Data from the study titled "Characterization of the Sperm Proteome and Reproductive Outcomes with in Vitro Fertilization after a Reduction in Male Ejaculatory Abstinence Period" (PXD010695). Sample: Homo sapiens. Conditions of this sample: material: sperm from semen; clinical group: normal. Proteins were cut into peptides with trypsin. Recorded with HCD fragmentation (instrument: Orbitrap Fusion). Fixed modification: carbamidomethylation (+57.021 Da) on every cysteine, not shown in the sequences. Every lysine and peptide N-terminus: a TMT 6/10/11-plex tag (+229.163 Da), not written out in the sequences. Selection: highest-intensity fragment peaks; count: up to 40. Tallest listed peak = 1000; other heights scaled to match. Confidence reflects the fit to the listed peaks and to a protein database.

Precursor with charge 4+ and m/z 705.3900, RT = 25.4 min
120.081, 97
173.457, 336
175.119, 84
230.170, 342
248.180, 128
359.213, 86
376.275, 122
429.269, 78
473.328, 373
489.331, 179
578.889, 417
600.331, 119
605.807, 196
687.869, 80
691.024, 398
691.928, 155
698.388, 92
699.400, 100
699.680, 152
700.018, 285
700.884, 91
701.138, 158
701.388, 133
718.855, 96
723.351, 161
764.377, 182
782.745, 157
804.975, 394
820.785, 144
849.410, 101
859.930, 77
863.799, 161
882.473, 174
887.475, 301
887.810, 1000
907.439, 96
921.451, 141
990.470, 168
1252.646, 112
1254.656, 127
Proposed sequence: EYNSPSFRPEYIEFKPK
Estimated confidence: high
Other possibilities: none in contention
Calculated monoisotopic mass: 2817.5310 Da
Precursor mass error: -0.0 ppm
Share of listed intensity explained: 41%
Bonds covered: 8 of 16
Precursor neutral mass: 2817.531 Da
Ions assigned:
376.28: y1+
473.33: y2+
489.33: y4++
691.93: y7++
804.98: y9++
699.40: y13+++
820.79: y16+++
359.21: b1+
723.35: b4+
907.44: b6+
605.81: b8++
718.86: b10++
921.45: b13++
782.75: b15+++
700.88: precursor-H2O++++
701.14: precursor-NH3++++
120.08: immonium F
230.17: tag ion
701.39: precursor-NH3++++ isotope